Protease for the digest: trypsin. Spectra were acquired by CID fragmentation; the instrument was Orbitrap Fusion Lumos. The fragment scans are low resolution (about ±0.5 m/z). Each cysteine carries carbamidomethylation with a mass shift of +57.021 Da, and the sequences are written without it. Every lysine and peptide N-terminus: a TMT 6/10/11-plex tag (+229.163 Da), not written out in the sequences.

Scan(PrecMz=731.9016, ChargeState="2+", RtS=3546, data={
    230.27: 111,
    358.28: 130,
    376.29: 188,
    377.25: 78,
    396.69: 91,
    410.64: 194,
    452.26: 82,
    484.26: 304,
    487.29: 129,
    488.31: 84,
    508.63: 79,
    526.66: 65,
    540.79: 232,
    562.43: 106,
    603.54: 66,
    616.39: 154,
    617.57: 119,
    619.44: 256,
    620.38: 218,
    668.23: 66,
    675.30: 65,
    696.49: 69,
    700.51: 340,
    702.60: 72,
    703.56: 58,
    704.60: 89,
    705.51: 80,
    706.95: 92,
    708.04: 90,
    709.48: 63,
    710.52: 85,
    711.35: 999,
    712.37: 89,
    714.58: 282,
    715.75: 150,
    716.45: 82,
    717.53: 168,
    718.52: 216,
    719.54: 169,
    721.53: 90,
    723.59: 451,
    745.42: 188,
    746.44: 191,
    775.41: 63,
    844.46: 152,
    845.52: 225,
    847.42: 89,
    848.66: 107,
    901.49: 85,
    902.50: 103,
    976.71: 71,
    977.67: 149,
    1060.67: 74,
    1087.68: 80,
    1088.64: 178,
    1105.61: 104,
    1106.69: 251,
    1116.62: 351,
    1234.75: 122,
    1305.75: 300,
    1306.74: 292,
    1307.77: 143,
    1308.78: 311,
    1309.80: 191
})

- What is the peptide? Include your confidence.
  QEEEVGWK (prob. 0.99)

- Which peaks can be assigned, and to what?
  - b1, 358.28
- y1, 376.29
- b2, 487.29
- y2, 562.43
- b3, 616.39
- y3, 619.44
- y4, 718.52
- b4, 745.42
- b5, 844.46
- y5, 847.42
- b6, 901.49
- y6, 976.71
- y7-17, 1088.64
- y7, 1105.61

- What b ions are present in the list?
  b1, b2, b3, b4, b5 and b6.

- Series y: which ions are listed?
  y1, y2, y3, y4, y5, y6 and y7.

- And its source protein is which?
  Zinc finger protein PLAGL2 (PLAGL2, Q9UPG8), residues 17 to 24.